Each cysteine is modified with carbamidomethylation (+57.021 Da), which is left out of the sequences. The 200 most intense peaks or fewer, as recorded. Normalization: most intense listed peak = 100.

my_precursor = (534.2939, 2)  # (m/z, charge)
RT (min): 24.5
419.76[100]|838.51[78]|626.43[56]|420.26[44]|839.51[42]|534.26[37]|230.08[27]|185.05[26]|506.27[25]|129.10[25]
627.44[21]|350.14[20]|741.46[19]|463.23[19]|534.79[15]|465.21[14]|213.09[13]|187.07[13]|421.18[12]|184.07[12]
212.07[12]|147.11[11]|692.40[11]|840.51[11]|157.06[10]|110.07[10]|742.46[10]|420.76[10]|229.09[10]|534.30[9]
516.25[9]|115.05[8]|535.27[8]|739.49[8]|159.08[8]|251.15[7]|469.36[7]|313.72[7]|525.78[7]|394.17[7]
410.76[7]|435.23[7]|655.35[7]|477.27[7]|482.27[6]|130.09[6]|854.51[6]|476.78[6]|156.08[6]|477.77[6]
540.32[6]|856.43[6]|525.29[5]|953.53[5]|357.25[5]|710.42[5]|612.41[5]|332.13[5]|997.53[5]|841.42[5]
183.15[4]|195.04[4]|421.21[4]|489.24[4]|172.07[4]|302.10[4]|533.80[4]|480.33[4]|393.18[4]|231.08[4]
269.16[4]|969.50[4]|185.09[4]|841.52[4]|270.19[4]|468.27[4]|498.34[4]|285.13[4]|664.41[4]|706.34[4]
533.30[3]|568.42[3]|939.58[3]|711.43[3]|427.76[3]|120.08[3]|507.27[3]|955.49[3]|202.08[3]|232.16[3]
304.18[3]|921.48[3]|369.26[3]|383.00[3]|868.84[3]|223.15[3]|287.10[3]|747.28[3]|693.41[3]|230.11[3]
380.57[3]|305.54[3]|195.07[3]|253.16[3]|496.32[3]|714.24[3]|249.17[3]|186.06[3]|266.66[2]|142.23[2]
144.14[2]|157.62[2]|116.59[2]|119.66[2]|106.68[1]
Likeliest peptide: NN(deam)PDLRPIK
ID confidence: highly likely, 85%
Other contenders: N(deam)NPDLRPIK [less likely, 10%]
Molecular formula: C46H78N14O15 | Monoisotopic mass: 1066.5771 Da | Precursor error: -3.6 ppm | Intensity explained: 54% | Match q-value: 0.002 | Source protein: SusC-like TonB-dependent receptor (Fjoh_0403, A5FMY7) | Organism: Flavobacterium johnsoniae | Observed mass: 1066.573 Da
Peak identities under the best match:
- 129.10: y1-H2O
- 130.09: y1-NH3
- 147.11: y1
- 185.09: internal N(deam)P-CO
- 202.08: a2
- 212.07: b2-H2O
- 213.09: internal N(deam)P
- 230.08: b2
- 231.08: b2 isotope
- 270.19: internal LR
- 313.72: y5++
- 357.25: y3
- 410.76: y7-H2O++
- 419.76: y7++
- 420.26: y7++ isotope
- 420.76: y7++ 2nd isotope
- 468.27: y8-H2O++
- 477.27: y8++
- 477.77: y8++ isotope
- 480.33: internal LRPI
- 482.27: internal PDLR
- 496.32: y4-NH3
- 525.29: precursor-H2O++
- 525.78: precursor-NH3++
- 626.43: y5
- 627.44: y5 isotope
- 692.40: internal PDLRPI
- 693.41: internal PDLRPI isotope
- 741.46: y6
- 742.46: y6 isotope
- 838.51: y7
- 839.51: y7 isotope
- 840.51: y7 2nd isotope
- 841.52: y7 3rd isotope
- 921.48: b8
- 953.53: y8

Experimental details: The sample comes from Flavobacterium johnsoniae UW101. Digestion: trypsin. MS/MS acquired on Orbitrap Fusion Lumos.